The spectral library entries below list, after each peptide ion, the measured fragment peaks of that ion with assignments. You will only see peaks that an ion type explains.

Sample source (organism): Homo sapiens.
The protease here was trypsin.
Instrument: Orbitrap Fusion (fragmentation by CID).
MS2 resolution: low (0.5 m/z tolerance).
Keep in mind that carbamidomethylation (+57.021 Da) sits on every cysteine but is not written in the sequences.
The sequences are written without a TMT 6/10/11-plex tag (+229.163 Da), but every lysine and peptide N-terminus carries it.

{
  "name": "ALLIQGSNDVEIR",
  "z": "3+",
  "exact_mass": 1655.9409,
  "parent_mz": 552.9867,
  "msms": {"288.20": [15, "y2"], "413.58": [44, "b6^2+"], "417.28": [31, "y3"], "436.30": [25, "y8-H2O^2+"], "445.31": [22, "y8^2+"], "457.04": [20, "b7^2+"], "509.57": [73, "y9^2+"], "516.28": [19, "y4"], "527.46": [100, "b3"], "571.45": [28, "b9^2+"], "620.95": [16, "b10^2+"], "631.29": [18, "y5"], "640.43": [87, "b4"], "742.27": [32, "b12^2+"], "745.24": [17, "y6"], "768.39": [33, "b5"], "769.42": [14, "b5 13C"]}
}
Reliability: firm

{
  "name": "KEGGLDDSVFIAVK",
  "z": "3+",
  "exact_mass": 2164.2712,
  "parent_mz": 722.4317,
  "msms": {"376.36": [33, "y1"], "475.44": [26, "y2"], "530.19": [49, "b6^2+"], "546.49": [42, "y3"], "547.55": [10, "y3 13C"], "587.67": [93, "b7^2+ or b1"], "631.18": [53, "b8^2+"], "659.48": [24, "y4"], "671.70": [23, "b9-H2O^2+"], "680.74": [71, "b9^2+"], "754.36": [100, "b10^2+"], "806.43": [30, "y5"], "807.53": [14, "y5 13C"], "846.38": [59, "b12^2+"]}
}
Reliability: firm

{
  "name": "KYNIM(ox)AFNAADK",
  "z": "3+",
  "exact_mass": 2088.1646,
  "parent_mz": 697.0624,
  "msms": {"376.31": [43, "y1"], "489.39": [18, "b4^2+"], "562.31": [28, "y3"], "563.07": [33, "b5^2+"], "598.36": [28, "b6^2+"], "670.11": [100, "y10^2+"], "671.79": [27, "b7^2+"], "728.97": [34, "b8^2+"], "732.51": [29, "b2-H2O"], "747.33": [20, "y5"], "764.49": [26, "b9^2+"], "857.46": [38, "b11^2+"]}
}
Reliability: firm

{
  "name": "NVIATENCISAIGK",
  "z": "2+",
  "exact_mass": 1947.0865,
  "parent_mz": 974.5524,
  "msms": {"344.25": [31, "b1"], "415.25": [38, "a2"], "433.28": [64, "y2"], "443.26": [56, "b2"], "546.46": [32, "y3 or y8^2+"], "556.33": [69, "b3"], "627.35": [44, "b4"], "704.48": [61, "y5"], "857.33": [35, "b6"], "943.48": [36, "a7"], "965.62": [61, "p-H2O^2+"], "1091.40": [68, "y8"], "1321.51": [71, "y10"], "1392.67": [100, "y11"], "1505.80": [64, "y12"], "1515.80": [58, "b12"]}
}
Reliability: firm

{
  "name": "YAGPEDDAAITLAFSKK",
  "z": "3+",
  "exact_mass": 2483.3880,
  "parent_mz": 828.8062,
  "msms": {"376.32": [48, "y1"], "524.95": [45, "b8^2+"], "560.49": [35, "b9^2+"], "627.17": [34, "y7^2+"], "667.64": [43, "b11^2+"], "754.74": [100, "y10^2+"], "802.66": [43, "y11-H2O^2+"], "811.67": [34, "y11^2+"], "820.10": [73, "y3"], "862.20": [35, "b6"], "967.36": [75, "y4"], "968.46": [42, "y4 13C"], "977.21": [50, "b7"], "982.70": [59, "y14^2+"], "1011.54": [63, "y15^2+"], "1038.32": [73, "y5"], "1039.45": [47, "y5 13C"], "1046.98": [85, "y16^2+"], "1055.28": [74, "b16^2+"], "1119.18": [48, "b9"], "1120.22": [41, "b9 13C"], "1252.53": [33, "y7"]}
}
Reliability: firm